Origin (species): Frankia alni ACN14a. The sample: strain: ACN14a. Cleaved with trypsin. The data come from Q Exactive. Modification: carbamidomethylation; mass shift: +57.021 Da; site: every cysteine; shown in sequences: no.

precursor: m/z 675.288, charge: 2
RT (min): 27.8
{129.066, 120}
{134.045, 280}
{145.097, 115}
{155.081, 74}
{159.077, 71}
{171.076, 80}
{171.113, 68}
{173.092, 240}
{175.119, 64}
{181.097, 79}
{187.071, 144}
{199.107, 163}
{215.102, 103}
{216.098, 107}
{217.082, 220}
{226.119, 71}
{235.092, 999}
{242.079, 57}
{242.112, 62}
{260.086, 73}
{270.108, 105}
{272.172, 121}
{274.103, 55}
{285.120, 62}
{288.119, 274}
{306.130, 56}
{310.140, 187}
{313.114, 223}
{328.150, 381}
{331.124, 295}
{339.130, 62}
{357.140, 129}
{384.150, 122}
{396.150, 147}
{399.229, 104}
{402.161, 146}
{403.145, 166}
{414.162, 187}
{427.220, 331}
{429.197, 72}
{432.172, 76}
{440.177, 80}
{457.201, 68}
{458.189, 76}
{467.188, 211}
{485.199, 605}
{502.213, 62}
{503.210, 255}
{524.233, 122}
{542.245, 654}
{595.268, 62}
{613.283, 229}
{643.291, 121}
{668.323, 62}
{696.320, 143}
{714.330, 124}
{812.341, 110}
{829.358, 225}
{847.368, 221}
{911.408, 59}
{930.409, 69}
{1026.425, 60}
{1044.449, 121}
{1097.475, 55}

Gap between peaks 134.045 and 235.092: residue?
Gap: 101.047 | Match: threonine (T) | Residue mass: 101.048

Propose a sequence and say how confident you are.
AGSDATPTEVDATD (0.99)

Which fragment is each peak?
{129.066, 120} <b2>
{134.045, 280} <y1>
{145.097, 115} <AT-CO internal>
{155.081, 74} <AT-H2O internal>
{159.077, 71} <DA-CO internal>
{171.076, 80} <unknown>
{171.113, 68} <TP-CO internal>
{173.092, 240} <AT internal>
{175.119, 64} <unknown>
{181.097, 79} <TP-H2O internal>
{187.071, 144} <DA internal>
{199.107, 163} <TP internal>
{215.102, 103} <VD internal>
{216.098, 107} <b3>
{217.082, 220} <y2-H2O>
{226.119, 71} <unknown>
{235.092, 999} <y2>
{242.079, 57} <GSD-H2O internal>
{242.112, 62} <unknown>
{260.086, 73} <GSD internal>
{270.108, 105} <unknown>
{272.172, 121} <unknown>
{274.103, 55} <SDA internal>
{285.120, 62} <unknown>
{288.119, 274} <y3-H2O>
{306.130, 56} <y3>
{310.140, 187} <PTE-H2O internal>
{313.114, 223} <b4-H2O>
{328.150, 381} <PTE internal>
{331.124, 295} <b4>
{339.130, 62} <unknown>
{357.140, 129} <unknown>
{384.150, 122} <b5-H2O>
{396.150, 147} <unknown>
{399.229, 104} <unknown>
{402.161, 146} <b5>
{403.145, 166} <y4-H2O>
{414.162, 187} <unknown>
{427.220, 331} <PTEV internal>
{429.197, 72} <TPTE internal>
{432.172, 76} <unknown>
{440.177, 80} <unknown>
{457.201, 68} <unknown>
{458.189, 76} <unknown>
{467.188, 211} <unknown>
{485.199, 605} <b6-H2O>
{502.213, 62} <y5-H2O>
{503.210, 255} <b6>
{524.233, 122} <unknown>
{542.245, 654} <PTEVD internal>
{595.268, 62} <unknown>
{613.283, 229} <PTEVDA internal>
{643.291, 121} <unknown>
{668.323, 62} <unknown>
{696.320, 143} <unknown>
{714.330, 124} <unknown>
{812.341, 110} <b9-H2O>
{829.358, 225} <y8-H2O>
{847.368, 221} <y8>
{911.408, 59} <b10-H2O>
{930.409, 69} <y9-H2O>
{1026.425, 60} <unknown>
{1044.449, 121} <b11>
{1097.475, 55} <b12-H2O>